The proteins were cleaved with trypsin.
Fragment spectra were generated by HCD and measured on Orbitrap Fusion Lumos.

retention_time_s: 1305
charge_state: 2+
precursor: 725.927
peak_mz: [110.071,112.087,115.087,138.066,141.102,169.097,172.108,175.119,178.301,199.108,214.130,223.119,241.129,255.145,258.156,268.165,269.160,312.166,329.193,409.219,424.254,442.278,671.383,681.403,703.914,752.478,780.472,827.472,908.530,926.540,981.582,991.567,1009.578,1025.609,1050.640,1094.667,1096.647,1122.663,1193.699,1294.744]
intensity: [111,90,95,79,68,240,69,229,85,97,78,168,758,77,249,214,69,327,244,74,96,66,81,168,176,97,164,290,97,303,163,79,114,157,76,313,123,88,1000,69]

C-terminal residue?
Residue: arginine (R).

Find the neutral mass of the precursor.
The expression (m/z − 1.00728) × 2 evaluates to 1449.839 Da.

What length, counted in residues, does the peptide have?
It contains 14 residues.

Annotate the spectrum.
175.119 (y1+) | 329.193 (y3+) | 442.278 (y4+) | 671.383 (y6+) | 827.472 (y8+) | 926.540 (y9+) | 1025.609 (y10+) | 1096.647 (y11+) | 1193.699 (y12+) | 258.156 (b2+) | 681.403 (b7+) | 780.472 (b8+) | 908.530 (b9+) | 1009.578 (b10+) | 1122.663 (b11+) | 214.130 (y2-H2O+) | 312.166 (y3-NH3+) | 241.129 (b2-NH3+) | 409.219 (b4-NH3+) | 991.567 (b10-H2O+) | 752.478 (a8+) | 981.582 (a10+) | 1094.667 (a11+) | 141.102 (internal PA-CO) | 169.097 (internal PA) | 268.165 (internal PAV) | 424.254 (internal PAVVG) | 112.087 (imm(R-NH3))

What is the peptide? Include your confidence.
{"TRPAVVGVQTLPGR": 0.99}

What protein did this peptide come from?
Uncharacterized protein (O3P69_007563, A0AAW0UYQ3), residues 41 to 54 (other genes whose proteins hold it: 1).

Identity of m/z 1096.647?
You are looking at y11+ at m/z 1096.647, which corresponds to the last 11 residues (AVVGVQTLPGR), charge 1+.